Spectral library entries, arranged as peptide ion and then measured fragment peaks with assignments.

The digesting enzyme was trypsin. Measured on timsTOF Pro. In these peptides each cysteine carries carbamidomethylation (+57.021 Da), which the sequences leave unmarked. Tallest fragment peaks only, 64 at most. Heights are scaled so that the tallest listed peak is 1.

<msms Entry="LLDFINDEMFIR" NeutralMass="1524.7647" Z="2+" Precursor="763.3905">
<mzs>1299.59 1186.61 1185.59 1184.56 1038.57 1037.51 1035.26 998.51 935.40 924.46 924.42 915.94 904.47 899.32 862.41 811.38 810.39 810.37 765.42 752.95 747.32 734.30 696.37 695.35 689.32 687.39 687.00 675.35 663.39 648.85 641.35 603.35 589.27 574.37 570.36 566.95 566.31 562.28 557.34 520.19 491.27 490.73 489.27 469.21 466.23 461.28 444.28 444.25 435.27 376.19 373.21 369.18 364.19 342.20 331.17 330.22 298.19 298.18 270.15 261.16 235.11 233.17 229.12 199.23</mzs>
<intensities>0.23 0.07 0.09 0.06 0.08 0.46 0.07 0.05 0.06 0.09 1.00 0.05 0.06 0.09 0.06 0.22 0.13 0.05 0.05 0.07 0.08 0.05 0.08 0.24 0.06 0.05 0.05 0.05 0.07 0.07 0.05 0.05 0.05 0.17 0.06 0.06 0.15 0.07 0.16 0.05 0.06 0.06 0.19 0.06 0.05 0.29 0.08 0.06 0.23 0.16 0.13 0.08 0.06 0.75 0.05 0.09 0.09 0.08 0.07 0.08 0.05 0.07 0.09 0.07</intensities>
<label>"y10" "" "" "y9" "" "y8" "" "" "" "" "y7" "" "" "" "" "" "y6" "" "" "" "" "" "" "y5" "" "" "" "" "" "" "" "" "" "" "" "" "y4" "" "" "" "" "" "b4" "" "" "" "" "" "y3" "internal LDF" "" "" "" "b3" "" "" "" "" "" "internal FI" "" "" "internal LD" ""</label>
</msms>
Confidence: very high